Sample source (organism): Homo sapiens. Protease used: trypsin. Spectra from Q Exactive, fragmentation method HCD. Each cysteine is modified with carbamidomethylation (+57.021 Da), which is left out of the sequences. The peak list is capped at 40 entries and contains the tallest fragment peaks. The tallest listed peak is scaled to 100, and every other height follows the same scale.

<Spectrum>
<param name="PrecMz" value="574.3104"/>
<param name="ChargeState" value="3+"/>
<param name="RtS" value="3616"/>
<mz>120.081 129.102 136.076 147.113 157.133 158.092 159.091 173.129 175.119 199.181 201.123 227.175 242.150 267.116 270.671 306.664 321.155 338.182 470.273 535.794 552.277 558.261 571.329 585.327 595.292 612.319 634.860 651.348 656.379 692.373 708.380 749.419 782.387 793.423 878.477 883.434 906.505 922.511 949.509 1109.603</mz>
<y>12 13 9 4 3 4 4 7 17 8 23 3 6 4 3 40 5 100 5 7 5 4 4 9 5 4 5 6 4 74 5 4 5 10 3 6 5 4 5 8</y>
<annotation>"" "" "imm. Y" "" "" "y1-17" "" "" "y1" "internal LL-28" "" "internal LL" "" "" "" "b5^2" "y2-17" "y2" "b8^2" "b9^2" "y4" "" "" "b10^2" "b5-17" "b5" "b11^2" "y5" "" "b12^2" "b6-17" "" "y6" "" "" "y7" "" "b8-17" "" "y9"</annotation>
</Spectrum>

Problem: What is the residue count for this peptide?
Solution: Number of residues: 14.

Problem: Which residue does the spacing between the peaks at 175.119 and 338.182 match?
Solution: Taking the difference yields 163.063, in agreement with tyrosine (Y), residue mass 163.063.

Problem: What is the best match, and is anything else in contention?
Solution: SRRPDLLTMVVDYR
Estimated probability: 0.99

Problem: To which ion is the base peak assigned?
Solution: That's y2 at m/z 338.182, in other words the last 2 residues (YR), charge 1+.

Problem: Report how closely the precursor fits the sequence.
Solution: The deviation from the calculated m/z of 574.3103 is +0.2 ppm.